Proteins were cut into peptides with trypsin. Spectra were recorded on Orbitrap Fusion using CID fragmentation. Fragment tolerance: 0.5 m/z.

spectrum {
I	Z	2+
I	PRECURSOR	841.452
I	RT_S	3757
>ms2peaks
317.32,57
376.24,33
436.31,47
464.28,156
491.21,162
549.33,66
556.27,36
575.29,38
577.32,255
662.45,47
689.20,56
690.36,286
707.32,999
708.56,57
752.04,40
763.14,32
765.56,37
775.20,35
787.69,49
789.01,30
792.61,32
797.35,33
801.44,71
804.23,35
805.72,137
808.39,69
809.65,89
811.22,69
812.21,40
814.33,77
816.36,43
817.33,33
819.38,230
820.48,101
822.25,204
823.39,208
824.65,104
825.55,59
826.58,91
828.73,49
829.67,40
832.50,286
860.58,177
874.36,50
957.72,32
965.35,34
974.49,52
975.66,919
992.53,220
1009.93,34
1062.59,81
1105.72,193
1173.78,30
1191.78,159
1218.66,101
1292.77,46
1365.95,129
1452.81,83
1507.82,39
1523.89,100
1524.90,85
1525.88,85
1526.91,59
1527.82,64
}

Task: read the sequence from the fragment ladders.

The uncharged mass of the precursor at m/z 841.452 (2+) is 1680.889 Da.

y ions read from the C-terminal end; the starting point is water plus a proton (19.018):
y? 491.21: +472.19 = tentatively D + K(+229.16), order unknown
y? 707.32: +216.11 = tentatively D + T, or E + S, order unknown
y? 822.25: +114.93 = D
y? 992.53: +170.28 = tentatively A + V, or G + L/I, order unknown
y? 1105.72: +113.19 = L/I
y? 1218.66: +112.94 = L/I
y? 1365.95: +147.29 = F
Subtracting the last y ion from MH+: 315.95 = S with the terminal +229.16

b ladder as read from the N-terminus, with a proton (1.007) as the base:
b1 317.32: +316.31 = S with the terminal +229.16
b2 464.28: +146.96 = F
b3 577.32: +113.04 = L/I
b5 860.58: +283.26 = tentatively P + W, order unknown
b6 975.66: +115.08 = D
b7 1062.59: +86.93 = S
b8 1191.78: +129.19 = E
b9 1292.77: +100.99 = T
b11 1507.82: +215.05 = tentatively N + T, or Q + S, order unknown
End of the b ladder to MH+ - H2O: 156.07 = R

These singly charged ions give only part of the sequence: [+229.1629]-SFLL[170.28]DSET[215.05]R. Each L may be isoleucine.

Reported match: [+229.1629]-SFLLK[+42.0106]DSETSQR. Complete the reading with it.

Gap 170.28 -> K[+42.0106] (170.106)
Gap 215.05 -> SQ (215.091)
Total: 1680.889 Da calculated, 1680.889 Da from the precursor.

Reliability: near certain
Peaks accounted for: [(317.32, "b(1)"), (436.31, "a(2)"), (464.28, "b(2)"), (491.21, "y(4)"), (549.33, "a(3)"), (577.32, "b(3)"), (662.45, "a(4)"), (689.20, "y(6)-H2O"), (690.36, "b(4) or y(6)-NH3"), (707.32, "y(6)"), (804.23, "y(7)-H2O"), (822.25, "y(7)"), (860.58, "b(5)"), (957.72, "b(6)-H2O"), (974.49, "y(8)-H2O"), (975.66, "b(6)"), (992.53, "y(8)"), (1062.59, "b(7)"), (1105.72, "y(9)"), (1173.78, "b(8)-H2O"), (1191.78, "b(8)"), (1218.66, "y(10)"), (1292.77, "b(9)"), (1365.95, "y(11)"), (1507.82, "b(11)")]